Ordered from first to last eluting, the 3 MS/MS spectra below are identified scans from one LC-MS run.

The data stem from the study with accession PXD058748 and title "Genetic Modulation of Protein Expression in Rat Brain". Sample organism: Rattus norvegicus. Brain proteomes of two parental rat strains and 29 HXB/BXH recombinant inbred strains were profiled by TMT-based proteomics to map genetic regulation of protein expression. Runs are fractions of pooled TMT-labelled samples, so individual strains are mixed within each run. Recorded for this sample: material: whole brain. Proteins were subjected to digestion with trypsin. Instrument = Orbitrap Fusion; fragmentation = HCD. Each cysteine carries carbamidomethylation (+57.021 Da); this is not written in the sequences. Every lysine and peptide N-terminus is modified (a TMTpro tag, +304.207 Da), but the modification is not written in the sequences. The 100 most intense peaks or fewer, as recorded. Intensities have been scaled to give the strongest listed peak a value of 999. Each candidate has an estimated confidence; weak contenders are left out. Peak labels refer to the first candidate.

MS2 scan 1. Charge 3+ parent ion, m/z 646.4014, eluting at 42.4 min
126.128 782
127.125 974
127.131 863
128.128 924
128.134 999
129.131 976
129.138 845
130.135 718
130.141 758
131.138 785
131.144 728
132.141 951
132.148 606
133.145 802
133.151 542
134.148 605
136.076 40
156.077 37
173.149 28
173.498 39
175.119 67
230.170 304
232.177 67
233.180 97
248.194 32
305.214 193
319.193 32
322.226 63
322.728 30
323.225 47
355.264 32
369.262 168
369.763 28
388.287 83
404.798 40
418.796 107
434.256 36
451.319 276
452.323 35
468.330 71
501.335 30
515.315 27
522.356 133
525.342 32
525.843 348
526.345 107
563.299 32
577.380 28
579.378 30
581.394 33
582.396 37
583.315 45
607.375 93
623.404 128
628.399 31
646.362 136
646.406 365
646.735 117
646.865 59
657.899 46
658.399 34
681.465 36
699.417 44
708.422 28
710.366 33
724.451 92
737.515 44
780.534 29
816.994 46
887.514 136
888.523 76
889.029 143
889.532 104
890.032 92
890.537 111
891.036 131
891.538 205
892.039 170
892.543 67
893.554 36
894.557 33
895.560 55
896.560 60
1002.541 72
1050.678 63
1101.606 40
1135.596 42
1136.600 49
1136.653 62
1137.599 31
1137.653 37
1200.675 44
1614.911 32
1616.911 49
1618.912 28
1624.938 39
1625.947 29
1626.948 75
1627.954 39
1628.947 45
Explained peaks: 126.128 = reporter, 127.125 = reporter, 127.131 = reporter, 128.128 = reporter, 128.134 = reporter, 129.131 = reporter, 129.138 = reporter, 130.135 = reporter, 130.141 = reporter, 131.138 = reporter, 131.144 = reporter, 132.141 = reporter, 132.148 = reporter, 133.145 = reporter, 133.151 = reporter, 134.148 = reporter, 136.076 = imm Y, 305.214 = whole tag, 369.262 = b1++, 369.763 = b1++ M+1, 418.796 = b2++, 451.319 = y1, 452.323 = y1 M+1, 468.330 = b3++, 522.356 = y2, 525.843 = b4++, 526.345 = b4++ M+1, 607.375 = b5++, 623.404 = y3, 657.899 = b6++, 658.399 = b6++ M+1, 699.417 = b7-H2O++, 708.422 = b7++, 724.451 = y4, 737.515 = b1, 887.514 = y5, 888.523 = y5 M+1, 1002.541 = y6, 1050.678 = b4, 1101.606 = y7, 1200.675 = y8
Top hit: KVVDYTTAK
Estimated confidence: confident, 99%
Monoisotopic mass: 1936.1815 Da
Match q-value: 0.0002
Measured neutral mass: 1936.182 Da

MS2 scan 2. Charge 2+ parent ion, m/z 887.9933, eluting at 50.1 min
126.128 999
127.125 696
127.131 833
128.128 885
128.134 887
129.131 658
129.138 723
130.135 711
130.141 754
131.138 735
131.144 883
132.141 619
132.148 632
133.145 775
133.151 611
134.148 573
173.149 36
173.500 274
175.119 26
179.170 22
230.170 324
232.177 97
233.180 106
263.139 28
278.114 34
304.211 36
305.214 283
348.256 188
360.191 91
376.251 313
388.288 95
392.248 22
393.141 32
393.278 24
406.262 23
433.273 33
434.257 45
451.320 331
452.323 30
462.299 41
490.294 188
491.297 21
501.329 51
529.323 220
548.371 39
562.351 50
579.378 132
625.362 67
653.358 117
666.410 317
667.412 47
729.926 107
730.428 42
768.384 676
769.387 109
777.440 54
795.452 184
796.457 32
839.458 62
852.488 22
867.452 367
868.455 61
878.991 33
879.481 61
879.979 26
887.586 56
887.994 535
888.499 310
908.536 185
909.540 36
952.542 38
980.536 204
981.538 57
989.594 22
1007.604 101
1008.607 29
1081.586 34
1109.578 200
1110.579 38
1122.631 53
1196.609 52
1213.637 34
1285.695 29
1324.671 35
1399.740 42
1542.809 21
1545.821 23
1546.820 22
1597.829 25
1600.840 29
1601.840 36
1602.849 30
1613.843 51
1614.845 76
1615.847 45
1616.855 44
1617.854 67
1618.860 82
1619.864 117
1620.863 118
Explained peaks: 126.128 = reporter, 127.125 = reporter, 127.131 = reporter, 128.128 = reporter, 128.134 = reporter, 129.131 = reporter, 129.138 = reporter, 130.135 = reporter, 130.141 = reporter, 131.138 = reporter, 131.144 = reporter, 132.141 = reporter, 132.148 = reporter, 133.145 = reporter, 133.151 = reporter, 134.148 = reporter, 278.114 = internal NY, 305.214 = whole tag, 348.256 = a1, 376.251 = b1, 393.141 = internal NYD, 451.320 = y1, 452.323 = y1 M+1, 462.299 = a2, 490.294 = b2, 491.297 = b2 M+1, 562.351 = y2-NH3, 579.378 = y2, 625.362 = a3, 653.358 = b3, 666.410 = y3, 667.412 = y3 M+1, 768.384 = b4, 769.387 = b4 M+1, 777.440 = y4-H2O, 795.452 = y4, 796.457 = y4 M+1, 839.458 = a5, 867.452 = b5, 868.455 = b5 M+1, 878.991 = precursor-H2O++, 879.481 = precursor-NH3++, 879.979 = precursor-NH3++ M+1, 887.994 = precursor++, 888.499 = precursor++ M+1, 908.536 = y5, 909.540 = y5 M+1, 952.542 = a6, 980.536 = b6, 981.538 = b6 M+1, 989.594 = y6-H2O, 1007.604 = y6, 1008.607 = y6 M+1, 1081.586 = a7, 1109.578 = b7, 1110.579 = b7 M+1, 1122.631 = y7, 1196.609 = b8, 1285.695 = y8, 1324.671 = b9, 1399.740 = y9
Top hit: ANYDVLESQK
Estimated confidence: confident, 99%
Monoisotopic mass: 1773.9758 Da
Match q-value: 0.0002
Measured neutral mass: 1773.972 Da

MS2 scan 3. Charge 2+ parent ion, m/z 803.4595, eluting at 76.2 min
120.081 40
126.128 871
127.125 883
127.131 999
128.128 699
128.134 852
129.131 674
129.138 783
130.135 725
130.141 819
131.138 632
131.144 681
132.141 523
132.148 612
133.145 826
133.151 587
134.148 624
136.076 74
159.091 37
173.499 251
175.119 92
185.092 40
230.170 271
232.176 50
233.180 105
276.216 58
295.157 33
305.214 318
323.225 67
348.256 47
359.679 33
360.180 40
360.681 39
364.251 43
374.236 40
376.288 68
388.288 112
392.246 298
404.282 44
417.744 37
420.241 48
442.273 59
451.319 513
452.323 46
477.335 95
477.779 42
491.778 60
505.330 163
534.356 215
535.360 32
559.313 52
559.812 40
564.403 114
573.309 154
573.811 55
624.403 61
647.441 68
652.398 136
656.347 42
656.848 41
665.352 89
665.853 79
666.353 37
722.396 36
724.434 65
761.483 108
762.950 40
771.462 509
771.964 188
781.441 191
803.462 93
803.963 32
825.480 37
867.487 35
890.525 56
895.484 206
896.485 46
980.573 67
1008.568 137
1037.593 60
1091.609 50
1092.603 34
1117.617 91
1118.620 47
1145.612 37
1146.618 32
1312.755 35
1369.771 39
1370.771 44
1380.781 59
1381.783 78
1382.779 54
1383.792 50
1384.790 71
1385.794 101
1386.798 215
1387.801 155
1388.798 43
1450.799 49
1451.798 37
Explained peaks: 120.081 = imm F, 126.128 = reporter, 127.125 = reporter, 127.131 = reporter, 128.128 = reporter, 128.134 = reporter, 129.131 = reporter, 129.138 = reporter, 130.135 = reporter, 130.141 = reporter, 131.138 = reporter, 131.144 = reporter, 132.141 = reporter, 132.148 = reporter, 133.145 = reporter, 133.151 = reporter, 134.148 = reporter, 305.214 = whole tag, 364.251 = a1, 392.246 = b1, 451.319 = y1, 452.323 = y1 M+1, 477.335 = a2, 505.330 = b2, 534.356 = y2-CH4SO, 535.360 = y2-CH4SO M+1, 624.403 = a3, 647.441 = y3-CH4SO, 652.398 = b3, 761.483 = y4-CH4SO, 771.462 = precursor-CH4SO++, 771.964 = precursor-CH4SO++ M+1, 781.441 = b4, 803.462 = precursor++, 803.963 = precursor++ M+1, 825.480 = y4, 867.487 = a5, 890.525 = y5-CH4SO, 895.484 = b5, 896.485 = b5 M+1, 980.573 = a6, 1008.568 = b6, 1037.593 = y6-CH4SO, 1091.609 = b7-CH4SO, 1092.603 = b7-CH4SO M+1
Top hit: SIFENLM[Oxidation]K
Estimated confidence: confident, 99%
Monoisotopic mass: 1604.9093 Da
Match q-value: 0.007
Measured neutral mass: 1604.904 Da